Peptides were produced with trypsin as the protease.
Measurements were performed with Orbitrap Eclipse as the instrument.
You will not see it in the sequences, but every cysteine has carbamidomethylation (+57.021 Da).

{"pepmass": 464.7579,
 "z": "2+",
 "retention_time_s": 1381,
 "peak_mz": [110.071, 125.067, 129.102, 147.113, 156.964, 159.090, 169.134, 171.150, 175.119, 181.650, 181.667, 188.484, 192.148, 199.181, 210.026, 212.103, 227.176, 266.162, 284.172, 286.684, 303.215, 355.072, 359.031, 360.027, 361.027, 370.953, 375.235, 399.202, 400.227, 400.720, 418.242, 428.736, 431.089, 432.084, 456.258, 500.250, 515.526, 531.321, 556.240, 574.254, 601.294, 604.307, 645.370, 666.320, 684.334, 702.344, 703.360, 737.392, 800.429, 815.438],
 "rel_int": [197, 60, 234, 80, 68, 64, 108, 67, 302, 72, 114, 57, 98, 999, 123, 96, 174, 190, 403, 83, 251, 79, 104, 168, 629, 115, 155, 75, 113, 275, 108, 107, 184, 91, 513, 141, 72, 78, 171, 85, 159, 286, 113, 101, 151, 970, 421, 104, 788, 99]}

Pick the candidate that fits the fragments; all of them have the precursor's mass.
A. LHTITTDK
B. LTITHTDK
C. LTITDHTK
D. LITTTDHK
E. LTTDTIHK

The answer is D.

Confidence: very high
Marked peaks: 147.113 [y1], 284.172 [y2], 399.202 [y3], 500.250 [y4], 601.294 [y5], 702.344 [y6], 815.438 [y7], 227.176 [b2], 129.102 [y1-H2O], 266.162 [y2-H2O], 684.334 [y6-H2O], 199.181 [a2], 110.071 [H immonium]